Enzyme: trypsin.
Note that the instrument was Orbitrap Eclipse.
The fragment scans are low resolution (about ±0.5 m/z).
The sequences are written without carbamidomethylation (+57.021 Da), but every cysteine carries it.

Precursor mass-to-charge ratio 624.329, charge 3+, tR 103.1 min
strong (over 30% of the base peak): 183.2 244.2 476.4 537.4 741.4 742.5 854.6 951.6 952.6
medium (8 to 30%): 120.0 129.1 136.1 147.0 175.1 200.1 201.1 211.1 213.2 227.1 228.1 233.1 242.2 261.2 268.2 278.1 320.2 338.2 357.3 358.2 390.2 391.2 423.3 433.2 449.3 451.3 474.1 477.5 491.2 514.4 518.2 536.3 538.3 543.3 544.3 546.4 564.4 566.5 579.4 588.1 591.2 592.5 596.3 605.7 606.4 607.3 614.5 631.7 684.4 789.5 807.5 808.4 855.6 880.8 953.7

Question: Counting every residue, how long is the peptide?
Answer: Number of residues: 16.

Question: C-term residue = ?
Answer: Arginine, written R.

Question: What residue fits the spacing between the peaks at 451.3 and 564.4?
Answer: For a gap of 113.1, the match is leucine or isoleucine (L/I), with residue mass 113.1.

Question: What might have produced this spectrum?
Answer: LSSYLQDIPLGFFQSR
Match probability: 99%
Other contenders: -

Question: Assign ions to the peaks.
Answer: [(120.0, "imm(F)"), (136.1, "imm(Y)"), (175.1, "y1"), (183.2, "b2-H2O"), (201.1, "b2"), (244.2, "y2-H2O"), (390.2, "y3"), (423.3, "a4"), (451.3, "b4"), (476.4, "y8²⁺"), (537.4, "y4"), (538.3, "y4 13C"), (564.4, "b5"), (684.4, "y5"), (741.4, "y6"), (742.5, "y6 13C"), (789.5, "b7-H2O"), (807.5, "b7"), (808.4, "b7 13C"), (854.6, "y7"), (855.6, "y7 13C"), (951.6, "y8"), (952.6, "y8 13C")]